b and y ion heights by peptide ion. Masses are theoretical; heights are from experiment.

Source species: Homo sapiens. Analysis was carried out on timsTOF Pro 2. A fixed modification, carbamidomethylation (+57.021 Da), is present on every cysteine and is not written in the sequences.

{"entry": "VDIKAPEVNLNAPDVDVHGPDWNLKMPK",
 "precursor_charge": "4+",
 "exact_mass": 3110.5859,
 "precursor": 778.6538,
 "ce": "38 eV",
 "x": [244.166, 328.187, 375.206, 426.745, 456.282, 483.766, 503.301, 516.271, 527.319, 540.308, 593.308, 597.330, 616.385, 632.848, 661.837, 711.372, 730.428, 753.414, 768.885, 818.419, 852.483, 875.933, 916.507, 924.459, 959.978, 966.525, 1016.999, 1031.534, 1073.541, 1079.609, 1128.587, 1130.563, 1185.609, 1264.690, 1322.667, 1328.663],
 "ab": [52, 30, 34, 50, 57, 42, 66, 74, 51, 42, 45, 45, 22, 50, 38, 24, 31, 100, 23, 87, 81, 43, 31, 77, 45, 28, 59, 54, 32, 26, 23, 50, 21, 57, 17, 31],
 "annotation": ["y2", "b3", "y3", "b8++", "b4", "b9++", "y4", "y8++", "b5", "b10++", "y10++", "b11++", "y5", "b12++", "y11++", "y12++", "y6", "b7", "y13++", "y14++", "b8", "y15++", "y7", "y16++", "y17++", "b9", "y18++", "y8", "y19++", "b10", "y9", "y20++", "y10", "b12", "y11", "y24++"]}

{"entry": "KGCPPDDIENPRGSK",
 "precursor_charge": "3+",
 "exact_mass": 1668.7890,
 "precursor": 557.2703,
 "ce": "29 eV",
 "x": [272.664, 328.147, 346.154, 385.661, 442.203, 443.207, 450.749, 508.262, 540.260, 544.320, 614.302, 655.287, 658.363, 662.828, 742.844, 770.314, 771.354, 787.406, 883.398, 900.490, 1012.440, 1126.483, 1130.544, 1227.596, 1324.649],
 "ab": [74, 61, 44, 44, 56, 54, 70, 46, 61, 57, 58, 25, 27, 100, 51, 99, 56, 48, 14, 31, 6, 31, 14, 38, 32],
 "annotation": ["y5++", "b6++", "b3", "b7++", "b8++", "b4", "y8++", "y9++", "b5", "y5", "y11++", "b6", "y6", "y12++", "y13++", "b7", "y14++", "y7", "b8", "y8", "b9", "b10", "y10", "y11", "y12"]}

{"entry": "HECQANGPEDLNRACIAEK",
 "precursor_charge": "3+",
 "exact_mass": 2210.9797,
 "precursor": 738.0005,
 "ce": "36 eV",
 "x": [267.109, 276.155, 347.193, 427.139, 537.790, 555.198, 595.303, 620.307, 626.235, 691.344, 736.862, 740.278, 797.299, 829.402, 893.431, 933.404, 968.923, 973.446, 1033.444, 1037.968, 1138.422, 1586.759],
 "ab": [100, 13, 66, 45, 46, 32, 58, 41, 45, 40, 45, 38, 31, 34, 68, 64, 50, 41, 23, 62, 35, 14],
 "annotation": ["b2", "y2", "y3", "b3", "y9++", "b4", "y10++", "y5", "b5", "y6", "y13++", "b6", "b7", "y15++", "y16++", "b16++", "b17++", "y17++", "b18++", "y18++", "b10", "y14"]}

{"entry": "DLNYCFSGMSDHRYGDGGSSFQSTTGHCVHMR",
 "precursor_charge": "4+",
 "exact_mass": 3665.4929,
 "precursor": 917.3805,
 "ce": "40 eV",
 "x": [343.161, 443.218, 448.703, 506.225, 542.287, 666.255, 702.317, 730.830, 792.322, 813.324, 839.376, 874.883, 896.398, 900.356, 902.364, 957.377, 997.445, 1016.899, 1098.493, 1185.525, 1189.019, 1427.596],
 "ab": [70, 87, 71, 72, 63, 69, 48, 66, 71, 18, 7, 37, 34, 32, 72, 65, 43, 52, 100, 29, 7, 39],
 "annotation": ["b3", "y3", "y7++", "b4", "y4", "b5", "y5", "y12++", "b13++", "b6", "y6", "y16++", "y7", "b7", "b15++", "b8", "y8", "b18++", "y9", "y10", "y21++", "y26++"]}

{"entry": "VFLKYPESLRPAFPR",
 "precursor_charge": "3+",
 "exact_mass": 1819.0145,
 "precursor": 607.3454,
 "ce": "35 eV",
 "x": [247.144, 472.277, 585.325, 587.330, 666.857, 730.904, 787.446, 823.459],
 "ab": [81, 58, 79, 72, 84, 100, 66, 10],
 "annotation": ["b2", "y8++", "y10++", "y5", "y11++", "y12++", "y13++", "b14++"]}

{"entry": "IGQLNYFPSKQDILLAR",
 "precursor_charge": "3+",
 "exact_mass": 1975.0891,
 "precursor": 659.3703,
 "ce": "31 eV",
 "x": [299.171, 412.255, 472.324, 522.314, 570.840, 574.809, 585.408, 644.375, 696.351, 700.435, 725.906, 782.928, 809.435, 828.494, 836.430, 839.470, 903.499, 932.010, 933.483, 956.589, 1043.621, 1140.674],
 "ab": [37, 37, 13, 32, 49, 23, 18, 61, 57, 81, 78, 100, 19, 31, 26, 40, 30, 43, 24, 7, 24, 13],
 "annotation": ["b3", "b4", "y4", "y9++", "y10++", "b10++", "y5", "y11++", "b12++", "y6", "y12++", "y13++", "b14++", "y7", "b7", "y14++", "y15++", "y16++", "b8", "y8", "y9", "y10"]}

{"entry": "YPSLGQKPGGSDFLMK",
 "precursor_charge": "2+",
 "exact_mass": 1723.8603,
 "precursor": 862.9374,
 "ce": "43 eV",
 "x": [348.155, 461.239, 538.306, 774.414, 854.408, 951.460, 1079.555, 1447.722, 1464.752, 1578.762],
 "ab": [100, 97, 83, 92, 59, 95, 83, 40, 14, 78],
 "annotation": ["b3", "b4", "y4", "b7", "y8", "y9", "y10", "b14", "y14", "b15"]}

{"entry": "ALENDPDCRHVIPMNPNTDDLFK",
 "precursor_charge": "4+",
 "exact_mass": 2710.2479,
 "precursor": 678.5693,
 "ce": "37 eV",
 "x": [314.171, 407.265, 428.214, 475.235, 522.292, 536.230, 543.241, 604.759, 637.319, 654.294, 710.836, 738.367, 755.321, 759.362, 824.882, 852.410, 881.904, 949.463, 1095.489, 1208.511, 1209.544, 1307.580, 1420.664],
 "ab": [57, 46, 46, 63, 55, 94, 54, 43, 53, 80, 67, 96, 79, 42, 54, 74, 65, 100, 42, 29, 52, 50, 15],
 "annotation": ["b3", "y3", "b4", "y8++", "y4", "b9++", "b5", "b10++", "y5", "b11++", "b12++", "y6", "b7", "b13++", "b14++", "y7", "b15++", "y8", "b19++", "b10", "b21++", "b11", "b12"]}

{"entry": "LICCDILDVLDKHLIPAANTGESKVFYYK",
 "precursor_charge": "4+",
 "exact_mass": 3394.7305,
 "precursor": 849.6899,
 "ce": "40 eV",
 "x": [227.175, 310.176, 387.206, 467.755, 473.239, 532.277, 547.237, 560.787, 611.311, 620.308, 662.264, 668.333, 703.851, 719.376, 739.370, 775.348, 787.896, 798.400, 844.438, 847.471, 854.942, 888.432, 900.980, 911.484, 934.503, 960.010, 969.510, 1003.459, 1031.047, 1033.557, 1063.546, 1088.069, 1091.071, 1102.527, 1120.567, 1147.613, 1197.147, 1215.611, 1221.615, 1254.660, 1311.202, 1330.638, 1335.658, 1406.695, 1425.258, 1574.785, 1595.792],
 "ab": [24, 6, 44, 21, 25, 23, 33, 24, 36, 17, 9, 27, 25, 10, 35, 16, 100, 16, 25, 13, 32, 20, 29, 23, 33, 15, 14, 13, 21, 15, 16, 25, 17, 15, 19, 22, 10, 6, 15, 23, 22, 8, 22, 6, 23, 23, 20],
 "annotation": ["b2", "y2", "b3", "y7++", "y3", "y8++", "b4", "y9++", "y10++", "y4", "b5", "y11++", "y12++", "y5", "y13++", "b6", "y14++", "b13++", "y15++", "y6", "b14++", "b7", "y16++", "b15++", "y7", "b16++", "y17++", "b8", "b18++", "y18++", "y8", "b19++", "y19++", "b9", "y9", "y20++", "y21++", "b10", "y10", "y22++", "y23++", "b11", "y11", "y12", "y25++", "y14", "b13"]}

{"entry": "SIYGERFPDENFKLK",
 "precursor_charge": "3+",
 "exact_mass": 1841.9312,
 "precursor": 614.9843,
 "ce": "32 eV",
 "x": [260.197, 388.292, 389.727, 533.254, 535.360, 569.301, 647.351, 649.403, 706.352, 711.872, 740.383, 778.446, 821.915, 853.420, 878.457, 893.473, 990.525, 1065.500, 1137.594],
 "ab": [13, 13, 12, 14, 7, 16, 16, 24, 13, 18, 76, 16, 100, 13, 13, 6, 10, 9, 7],
 "annotation": ["y2", "y3", "y6++", "b9++", "y4", "y9++", "y10++", "y5", "b6", "y11++", "y12++", "y6", "y13++", "b7", "y14++", "y7", "y8", "b9", "y9"]}

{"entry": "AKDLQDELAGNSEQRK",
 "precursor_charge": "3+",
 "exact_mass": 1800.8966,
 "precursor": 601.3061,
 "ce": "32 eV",
 "x": [315.166, 381.199, 400.693, 457.235, 560.315, 578.286, 623.805, 647.347, 671.336, 744.376, 761.390, 800.378, 801.890, 818.411, 889.449, 913.463, 1002.533, 1041.521, 1131.575, 1155.564, 1242.596, 1246.602, 1374.661],
 "ab": [45, 33, 43, 100, 27, 48, 49, 50, 26, 46, 38, 47, 65, 68, 56, 35, 13, 38, 10, 31, 28, 29, 33],
 "annotation": ["b3", "y6++", "b7++", "b8++", "y4", "b11++", "y11++", "y5", "b6", "y13++", "y6", "b7", "y14++", "y7", "y8", "b8", "y9", "b10", "y10", "b11", "b12", "y11", "y12"]}